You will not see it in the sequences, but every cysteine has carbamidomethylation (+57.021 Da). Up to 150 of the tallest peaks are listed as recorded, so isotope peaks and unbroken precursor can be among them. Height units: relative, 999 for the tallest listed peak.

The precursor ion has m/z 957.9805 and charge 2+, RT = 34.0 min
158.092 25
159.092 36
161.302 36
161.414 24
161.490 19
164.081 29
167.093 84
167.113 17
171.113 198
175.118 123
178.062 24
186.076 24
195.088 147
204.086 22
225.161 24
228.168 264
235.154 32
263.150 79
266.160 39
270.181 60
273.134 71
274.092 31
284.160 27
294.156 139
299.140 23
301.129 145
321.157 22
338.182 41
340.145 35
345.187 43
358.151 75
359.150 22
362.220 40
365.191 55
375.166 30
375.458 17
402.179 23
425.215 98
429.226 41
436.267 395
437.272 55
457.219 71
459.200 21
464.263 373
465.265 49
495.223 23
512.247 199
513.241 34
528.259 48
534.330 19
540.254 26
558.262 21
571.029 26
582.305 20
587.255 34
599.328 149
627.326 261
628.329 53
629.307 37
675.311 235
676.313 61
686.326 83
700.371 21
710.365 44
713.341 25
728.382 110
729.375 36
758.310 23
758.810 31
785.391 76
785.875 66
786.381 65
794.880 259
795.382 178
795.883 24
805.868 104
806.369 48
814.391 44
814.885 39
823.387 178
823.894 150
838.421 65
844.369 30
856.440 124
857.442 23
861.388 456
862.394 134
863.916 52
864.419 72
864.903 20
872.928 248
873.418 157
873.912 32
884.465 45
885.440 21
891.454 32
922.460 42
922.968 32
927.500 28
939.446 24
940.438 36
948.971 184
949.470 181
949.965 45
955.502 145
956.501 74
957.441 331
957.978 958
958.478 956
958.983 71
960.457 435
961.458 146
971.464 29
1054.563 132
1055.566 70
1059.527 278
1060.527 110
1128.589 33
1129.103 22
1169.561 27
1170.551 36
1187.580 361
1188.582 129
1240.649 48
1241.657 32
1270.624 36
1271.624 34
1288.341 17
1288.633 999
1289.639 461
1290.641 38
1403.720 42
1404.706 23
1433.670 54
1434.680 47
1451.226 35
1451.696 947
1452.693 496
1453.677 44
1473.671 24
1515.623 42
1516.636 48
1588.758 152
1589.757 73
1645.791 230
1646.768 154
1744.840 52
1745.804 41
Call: AVVGHYTQVVWYSSYR
Conf.: very strong
Close rivals: none
Molecular formula: C90H127N23O24
Theoretical neutral mass: 1913.9424 Da
Explained intensity: 81%
Observed mass: 1913.946 Da
Residues whose order the peaks leave open: none
Identified fragments: y1 at 175.118, y2 at 338.182, y3 at 425.215, y4 at 512.247, y5 at 675.311, y6 at 861.388, y7 at 960.457, y8 at 1059.527, y9 at 1187.580, y10 at 1288.633, y11 at 1451.696, y12 at 1588.758, y12²⁺ at 794.880, y13 at 1645.791, y13²⁺ at 823.387, y14 at 1744.840, y14²⁺ at 872.928, y15²⁺ at 922.460, b2 at 171.113, b3 at 270.181, b5 at 464.263, b6 at 627.326, b8 at 856.440, b9 at 955.502, b10 at 1054.563, b11 at 1240.649, b12 at 1403.720, y1-NH3 at 158.092, y2-NH3 at 321.157, y4-NH3 at 495.223, y6-NH3 at 844.369, y9-NH3 at 1170.551, y10-H2O at 1270.624, y12-H2O²⁺ at 785.875, y13-H2O²⁺ at 814.391, y14-H2O²⁺ at 863.916, y14-NH3²⁺ at 864.419, b7-H2O at 710.365, b8-H2O at 838.421, a5 at 436.267, a6 at 599.328, a9 at 927.500, precursor-H2O²⁺ at 948.971, precursor²⁺ at 957.978, internal GH-CO at 167.093, internal GH at 195.088, internal HY-CO at 273.134, internal VGH at 294.156, internal HY at 301.129, internal GHY at 358.151, internal HYT at 402.179, internal VGHY at 457.219, internal GHYT at 459.200, W immonium at 159.092, a5 M+1 at 437.272, b5 M+1 at 465.265, b6 M+1 at 628.329, y5 M+1 at 676.313, y12-H2O²⁺ M+1 at 786.381, y12²⁺ M+1 at 795.382, y12²⁺ M+2 at 795.883, y13²⁺ M+1 at 823.894, b8 M+1 at 857.442, y6 M+1 at 862.394, y15²⁺ M+1 at 922.968, precursor-H2O²⁺ M+1 at 949.470, precursor-H2O²⁺ M+2 at 949.965, b9 M+1 at 956.501, precursor²⁺ M+1 at 958.478, precursor²⁺ M+2 at 958.983, y7 M+1 at 961.458, b10 M+1 at 1055.566, y8 M+1 at 1060.527, y9 M+1 at 1188.582, b11 M+1 at 1241.657, y10-H2O M+1 at 1271.624, y10 M+1 at 1289.639, y10 M+2 at 1290.641, y11 M+1 at 1452.693, y12 M+1 at 1589.757

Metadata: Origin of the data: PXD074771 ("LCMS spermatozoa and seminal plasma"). Source species: Equus caballus. Sample conditions: material: spermatozoa (semen pellet). Peptides were produced with trypsin as the protease. These are HCD spectra acquired on Q Exactive HF.